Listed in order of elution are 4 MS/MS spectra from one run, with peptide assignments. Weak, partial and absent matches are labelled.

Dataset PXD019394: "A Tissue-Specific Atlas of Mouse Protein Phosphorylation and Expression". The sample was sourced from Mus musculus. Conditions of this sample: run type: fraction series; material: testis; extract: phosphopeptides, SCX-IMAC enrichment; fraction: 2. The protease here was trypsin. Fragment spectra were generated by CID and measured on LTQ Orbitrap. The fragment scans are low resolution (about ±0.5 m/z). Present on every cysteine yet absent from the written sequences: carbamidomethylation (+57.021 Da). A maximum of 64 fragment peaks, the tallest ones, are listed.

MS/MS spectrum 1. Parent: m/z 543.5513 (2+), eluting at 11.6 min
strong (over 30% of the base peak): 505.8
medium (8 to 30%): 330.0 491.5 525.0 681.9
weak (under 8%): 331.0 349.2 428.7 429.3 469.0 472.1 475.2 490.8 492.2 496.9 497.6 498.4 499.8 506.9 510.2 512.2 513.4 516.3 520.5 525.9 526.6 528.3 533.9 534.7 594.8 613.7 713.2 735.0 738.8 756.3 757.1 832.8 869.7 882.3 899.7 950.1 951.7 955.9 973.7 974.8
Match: no reliable match

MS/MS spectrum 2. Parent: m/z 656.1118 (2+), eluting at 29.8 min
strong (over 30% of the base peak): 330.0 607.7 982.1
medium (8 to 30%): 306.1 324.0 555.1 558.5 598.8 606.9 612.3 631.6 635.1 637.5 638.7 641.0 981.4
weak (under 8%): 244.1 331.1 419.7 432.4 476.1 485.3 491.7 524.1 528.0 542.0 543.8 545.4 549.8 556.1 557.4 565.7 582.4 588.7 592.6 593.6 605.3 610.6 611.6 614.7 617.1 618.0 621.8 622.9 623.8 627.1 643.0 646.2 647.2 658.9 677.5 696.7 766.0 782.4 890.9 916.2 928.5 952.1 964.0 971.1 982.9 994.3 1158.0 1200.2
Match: unidentified

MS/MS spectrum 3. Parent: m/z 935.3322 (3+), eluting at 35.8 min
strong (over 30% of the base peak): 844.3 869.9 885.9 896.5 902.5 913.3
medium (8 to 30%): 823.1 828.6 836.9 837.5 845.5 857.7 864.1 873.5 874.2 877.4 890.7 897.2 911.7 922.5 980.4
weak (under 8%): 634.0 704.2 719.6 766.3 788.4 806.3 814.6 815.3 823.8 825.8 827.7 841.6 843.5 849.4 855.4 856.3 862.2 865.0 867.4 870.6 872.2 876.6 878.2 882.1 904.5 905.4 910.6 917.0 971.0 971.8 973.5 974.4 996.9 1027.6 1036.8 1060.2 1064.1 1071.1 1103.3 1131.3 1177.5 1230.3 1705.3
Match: unknown

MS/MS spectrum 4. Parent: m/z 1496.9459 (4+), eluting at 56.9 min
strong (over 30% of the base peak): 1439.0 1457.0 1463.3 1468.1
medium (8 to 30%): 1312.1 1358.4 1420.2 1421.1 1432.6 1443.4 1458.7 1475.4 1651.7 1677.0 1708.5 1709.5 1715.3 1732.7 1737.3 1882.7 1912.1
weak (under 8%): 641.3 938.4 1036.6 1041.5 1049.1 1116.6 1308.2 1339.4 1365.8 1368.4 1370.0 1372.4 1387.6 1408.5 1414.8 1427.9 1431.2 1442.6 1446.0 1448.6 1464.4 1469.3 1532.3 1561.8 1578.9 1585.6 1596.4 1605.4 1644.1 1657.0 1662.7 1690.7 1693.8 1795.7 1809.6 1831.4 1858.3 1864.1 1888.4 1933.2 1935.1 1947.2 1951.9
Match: not identified